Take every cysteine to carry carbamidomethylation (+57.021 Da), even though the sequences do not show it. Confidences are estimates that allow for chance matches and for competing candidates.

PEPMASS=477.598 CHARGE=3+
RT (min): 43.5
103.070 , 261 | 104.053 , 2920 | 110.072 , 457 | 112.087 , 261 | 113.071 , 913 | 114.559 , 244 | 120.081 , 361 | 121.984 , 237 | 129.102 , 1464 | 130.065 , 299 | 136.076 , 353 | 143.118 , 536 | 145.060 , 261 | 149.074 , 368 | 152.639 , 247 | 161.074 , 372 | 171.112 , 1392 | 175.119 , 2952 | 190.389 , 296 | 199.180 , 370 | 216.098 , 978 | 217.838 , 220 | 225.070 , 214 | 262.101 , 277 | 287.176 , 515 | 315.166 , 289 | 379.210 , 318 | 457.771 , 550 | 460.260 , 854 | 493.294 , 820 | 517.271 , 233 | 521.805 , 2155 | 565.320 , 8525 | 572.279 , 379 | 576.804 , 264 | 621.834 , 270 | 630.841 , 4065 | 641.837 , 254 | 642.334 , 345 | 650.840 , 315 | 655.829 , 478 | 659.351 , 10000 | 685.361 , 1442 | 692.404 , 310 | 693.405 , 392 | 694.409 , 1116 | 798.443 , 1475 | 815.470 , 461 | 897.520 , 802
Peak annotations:
175.119: y1
460.260: y3
815.470: y6
457.771: y7++
493.294: y8++
521.805: y9++
565.320: y10++
630.841: y11++
659.351: y12++
171.112: b2
572.279: y4-NH3
685.361: y5-NH3
798.443: y6-NH3
897.520: y7-NH3
621.834: y11-H2O++
650.840: y12-NH3++
143.118: a2
145.060: int(SG)
216.098: int(SGA)
315.166: int(SGAV)
104.053: Imm-M
112.087: Imm-R-NH3
Candidate sequences:
1) LGMSGAVLLERER (0.99)
PTMs: none | Formula: C60H107N19O19S | Calculated mass: 1429.7711 Da | From protein: Sarcosine dehydrogenase, mitochondrial (SARDH, Q9UL12) | Protein positions: 88-100 | Species: Homo sapiens | Observed mass: 1429.772 Da | Order taken from the database: L8-E10, R11-E12

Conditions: Sample: Homo sapiens. Recorded for this sample: run type: fraction series; material: kidney cortex biopsy, pooled; fraction: gel slice 08. The sample was digested using trypsin. The experiment used Q Exactive HF as its mass spectrometer.